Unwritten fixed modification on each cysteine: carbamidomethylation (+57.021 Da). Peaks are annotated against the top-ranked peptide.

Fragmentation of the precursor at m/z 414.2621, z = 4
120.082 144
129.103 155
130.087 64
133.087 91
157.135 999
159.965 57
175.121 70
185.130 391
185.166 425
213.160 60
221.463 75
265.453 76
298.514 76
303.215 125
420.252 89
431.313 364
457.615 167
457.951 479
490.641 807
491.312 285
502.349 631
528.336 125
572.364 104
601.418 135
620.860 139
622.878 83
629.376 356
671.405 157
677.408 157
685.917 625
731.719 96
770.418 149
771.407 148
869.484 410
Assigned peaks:
303.215 y2+ +RK
431.313 y3+ +K
502.349 y4+ +A
601.418 y5+ +V
629.376 y11++
685.917 y12++ +L
457.615 y12+++
490.641 y13+++ +V
528.336 y14+++ +L
185.130 b2+ +AL
129.103 y1-H2O+
130.087 y1-NH3+
620.860 y11-NH3++
677.408 y12-NH3++
157.135 a2+
185.166 int. LV-CO
213.160 int. LV
Putative IDs:
1. ALVLDRLASNVAKRK (confidence 99%)
Elemental formula: C72H132N24O20; Precursor error: +8.6 ppm; Matched intensity: 69%; Cleavages seen: 8 of 14; Protein: Zinc finger protein Aiolos (IKZF3, Q9UKT9)

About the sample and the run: The sample comes from Homo sapiens. The protein sample was treated with trypsin for digestion. How were the ions fragmented? By HCD.